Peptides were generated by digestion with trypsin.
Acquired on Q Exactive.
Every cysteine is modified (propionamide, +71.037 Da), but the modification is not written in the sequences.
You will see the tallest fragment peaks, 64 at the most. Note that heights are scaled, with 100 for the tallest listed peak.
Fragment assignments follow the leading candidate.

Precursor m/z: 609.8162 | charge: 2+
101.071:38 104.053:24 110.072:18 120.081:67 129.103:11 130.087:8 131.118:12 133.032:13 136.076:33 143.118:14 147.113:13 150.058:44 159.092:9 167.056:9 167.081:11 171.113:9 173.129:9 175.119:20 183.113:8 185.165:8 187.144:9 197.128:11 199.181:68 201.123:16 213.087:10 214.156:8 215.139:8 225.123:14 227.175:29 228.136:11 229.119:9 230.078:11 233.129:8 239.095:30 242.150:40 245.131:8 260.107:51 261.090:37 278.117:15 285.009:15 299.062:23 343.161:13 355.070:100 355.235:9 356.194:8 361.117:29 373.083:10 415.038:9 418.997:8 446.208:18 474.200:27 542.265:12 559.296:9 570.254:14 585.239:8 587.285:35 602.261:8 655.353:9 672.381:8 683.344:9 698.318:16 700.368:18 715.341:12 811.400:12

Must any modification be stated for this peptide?
No, nothing to report.

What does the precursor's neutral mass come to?
Applying (m/z − 1.00728) × 2 yields 1217.618 Da.

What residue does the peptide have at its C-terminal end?
Methionine (M).

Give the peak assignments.
101.071 (imm(Q)) | 104.053 (imm(M)) | 150.058 (y1) | 199.181 (a2) | 227.175 (b2) | 260.107 (y2-H2O) | 261.090 (y2-NH3) | 278.117 (y2) | 343.161 (DNI internal) | 355.235 (IQL internal) | 356.194 (NIQ internal) | 361.117 (MDN internal) | 474.200 (IMDN internal) | 570.254 (b5-NH3) | 587.285 (b5) | 683.344 (b6-NH3) | 700.368 (b6) | 811.400 (b7-NH3)

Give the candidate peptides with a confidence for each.
LIMDNIQLQM
Match confidence: firm, 99%

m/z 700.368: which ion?
m/z 700.368, ion b6, the first 6 residues (LIMDNI), charge 1+.

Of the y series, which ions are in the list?
y1 and y2.